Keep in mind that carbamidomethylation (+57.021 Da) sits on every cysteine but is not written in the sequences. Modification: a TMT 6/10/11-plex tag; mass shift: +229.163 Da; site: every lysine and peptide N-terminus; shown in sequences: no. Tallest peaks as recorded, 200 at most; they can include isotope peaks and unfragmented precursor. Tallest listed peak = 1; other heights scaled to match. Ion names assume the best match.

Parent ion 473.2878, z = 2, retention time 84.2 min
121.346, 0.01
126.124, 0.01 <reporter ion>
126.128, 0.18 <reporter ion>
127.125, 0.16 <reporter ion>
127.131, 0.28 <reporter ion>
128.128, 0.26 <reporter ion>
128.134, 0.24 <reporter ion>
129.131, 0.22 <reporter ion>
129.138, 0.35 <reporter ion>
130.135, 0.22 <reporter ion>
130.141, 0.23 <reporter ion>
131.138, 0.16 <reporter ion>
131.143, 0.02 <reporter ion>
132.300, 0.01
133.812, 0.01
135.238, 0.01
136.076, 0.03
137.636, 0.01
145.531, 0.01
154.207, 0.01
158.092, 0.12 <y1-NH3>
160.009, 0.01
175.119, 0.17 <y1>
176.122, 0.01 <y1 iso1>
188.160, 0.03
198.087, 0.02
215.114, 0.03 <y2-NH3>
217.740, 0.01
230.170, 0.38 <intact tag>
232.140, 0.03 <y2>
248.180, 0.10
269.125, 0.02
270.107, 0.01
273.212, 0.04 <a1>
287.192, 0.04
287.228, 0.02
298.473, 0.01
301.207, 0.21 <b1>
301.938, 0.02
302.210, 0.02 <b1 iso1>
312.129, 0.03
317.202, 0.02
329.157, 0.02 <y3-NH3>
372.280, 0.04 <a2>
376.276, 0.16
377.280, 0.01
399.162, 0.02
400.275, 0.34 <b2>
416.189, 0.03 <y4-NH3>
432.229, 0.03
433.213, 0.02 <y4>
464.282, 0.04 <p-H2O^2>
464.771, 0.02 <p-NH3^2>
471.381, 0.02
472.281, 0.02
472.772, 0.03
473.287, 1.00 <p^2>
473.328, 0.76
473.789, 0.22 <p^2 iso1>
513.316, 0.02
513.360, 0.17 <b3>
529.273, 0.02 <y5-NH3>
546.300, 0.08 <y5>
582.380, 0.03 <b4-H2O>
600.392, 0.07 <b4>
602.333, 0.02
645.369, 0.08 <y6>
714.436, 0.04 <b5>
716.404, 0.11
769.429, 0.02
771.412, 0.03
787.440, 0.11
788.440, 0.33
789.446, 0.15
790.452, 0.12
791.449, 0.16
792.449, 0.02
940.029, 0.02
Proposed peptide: AVISNGR, confident
Precursor error: +0.5 ppm; Organism: Homo sapiens; Neutral mass: 944.561 Da

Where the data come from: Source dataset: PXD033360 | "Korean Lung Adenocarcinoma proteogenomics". The sample under study is from Homo sapiens. Sample conditions: material: lung tissue; clinical group: never-smoker lung adenocarcinoma without EGFR or ALK alteration; extract: tryptic peptides, high-pH reversed-phase fraction, global proteome; fraction: 22. Digestion: trypsin. Fragmentation by HCD; spectra measured on Q Exactive.